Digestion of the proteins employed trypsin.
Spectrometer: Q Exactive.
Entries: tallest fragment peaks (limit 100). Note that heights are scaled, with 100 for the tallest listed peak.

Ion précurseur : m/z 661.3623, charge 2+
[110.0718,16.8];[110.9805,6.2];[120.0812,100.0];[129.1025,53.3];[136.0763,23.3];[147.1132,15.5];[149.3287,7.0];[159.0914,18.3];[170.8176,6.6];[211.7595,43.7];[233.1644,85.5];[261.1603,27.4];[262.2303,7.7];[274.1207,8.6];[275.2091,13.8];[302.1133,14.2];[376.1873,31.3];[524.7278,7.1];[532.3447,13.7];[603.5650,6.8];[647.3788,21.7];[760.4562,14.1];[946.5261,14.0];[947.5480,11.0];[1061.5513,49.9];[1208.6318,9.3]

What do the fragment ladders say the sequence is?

At charge 2+, a precursor m/z of 661.3623 gives a neutral mass of 1320.710 Da.

y ions read from the C-terminal end; the starting point is water plus a proton (19.018):
y1 147.1132: +128.0954 = K
y2 275.2091: +128.0959 = K
y ion 532.3447: +257.1356 = possibly A + W, or E + K, or R + T
y ion 647.3788: +115.0341 = D
y ion 760.4562: +113.0774 = L/I
y ion 946.5261: +186.0699 = W
y ion 1061.5513: +115.0252 = D
y ion 1208.6318: +147.0805 = F
Between the last y ion and the whole peptide (MH+): 113.09 = L/I

b-ion ladder, read starting at the N-terminus, from a single proton (1.007):
b2 261.1603: +260.1530 = possibly F + L/I
b3 376.1873: +115.0270 = D

Result: LFDWLD<gap 257.1356>KK, incomplete where a mass is shown. Read L as L or I.

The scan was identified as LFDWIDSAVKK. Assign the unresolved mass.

SAV weighs 257.138, for the gap of 257.1356.
Whole peptide: calculated 1320.708 Da, measured 1320.710.

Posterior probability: 0.99
Identified fragments: 147.11 y1, 275.21 y2, 532.34 y5, 647.38 y6, 760.46 y7, 946.53 y8, 1061.55 y9, 1208.63 y10, 261.16 b2, 376.19 b3, 129.10 y1-H2O, 233.16 a2, 274.12 int. DW-CO, 302.11 int. DW, 120.08 Imm-F, 159.09 Imm-W